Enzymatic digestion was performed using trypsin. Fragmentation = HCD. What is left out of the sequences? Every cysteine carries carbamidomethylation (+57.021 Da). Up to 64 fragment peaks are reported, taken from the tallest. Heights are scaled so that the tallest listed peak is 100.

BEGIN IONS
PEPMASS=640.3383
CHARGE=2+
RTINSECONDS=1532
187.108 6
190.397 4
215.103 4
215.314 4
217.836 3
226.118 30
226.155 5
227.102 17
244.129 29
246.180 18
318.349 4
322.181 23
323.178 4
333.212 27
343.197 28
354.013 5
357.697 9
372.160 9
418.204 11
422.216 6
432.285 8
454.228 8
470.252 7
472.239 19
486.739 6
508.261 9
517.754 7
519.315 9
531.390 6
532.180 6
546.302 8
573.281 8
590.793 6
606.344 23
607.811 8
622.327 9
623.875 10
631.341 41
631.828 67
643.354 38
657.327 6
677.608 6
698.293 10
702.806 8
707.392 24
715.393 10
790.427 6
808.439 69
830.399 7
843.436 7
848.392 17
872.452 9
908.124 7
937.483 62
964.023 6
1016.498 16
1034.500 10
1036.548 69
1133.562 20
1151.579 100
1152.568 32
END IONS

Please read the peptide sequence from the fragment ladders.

Precursor m/z = 640.3383, charge = 2+, neutral mass = 1278.662 Da.

We read the y series from the C-terminus, starting from water plus a proton (19.018):
y2 246.180: +227.162 = a gap, perhaps K + V
y3 333.212: +87.032 = S
y4 432.285: +99.073 = V
y5 519.315: +87.030 = S
y6 606.344: +87.029 = S
y7 707.392: +101.048 = T
y8 808.439: +101.047 = T
y9 937.483: +129.044 = E
y10 1036.548: +99.065 = V
y11 1151.579: +115.031 = D
Spacing between the final y ion and MH+: 128.09 = K

Reading from the N-terminal end, the b series starts at a proton (1.007):
b2 244.129: +243.122 = a gap, perhaps D + K, or R + S
b3 343.197: +99.068 = V
b4 472.239: +129.042 = E
b5 573.281: +101.042 = T
b? 848.392: +275.111 = a gap, perhaps F + Q, or K + M(+15.99), or M(+15.99) + Q
b? 1034.500: +186.108 = a gap, perhaps S + V
b? 1133.562: +99.062 = V
Step from the last b ion to MH+ less water: 128.10 = K

The peptide assignment is KDVETTSSVSVK, for which the calculated mass is 1278.667 Da.

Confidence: 0.90
Fragment annotation: 1151.579 y11 | 1036.548 y10 | 808.439 y8 | 631.828 precursor-NH3^2 | 937.483 y9 | 631.341 precursor-H2O^2 | 226.118 b2-H2O | 244.129 b2 | 343.197 b3 | 333.212 y3 | 707.392 y7 | 606.344 y6 | 1133.562 b11 | 472.239 b4 | 246.180 y2 | 227.102 b2-NH3 | 848.392 b8 | 1016.498 b10-H2O | 1034.500 b10 | 519.315 y5 | 432.285 y4 | 454.228 b4-H2O | 573.281 b5 | 517.754 b10^2 | 790.427 y8-H2O | 187.108 int SV | 215.103 int DV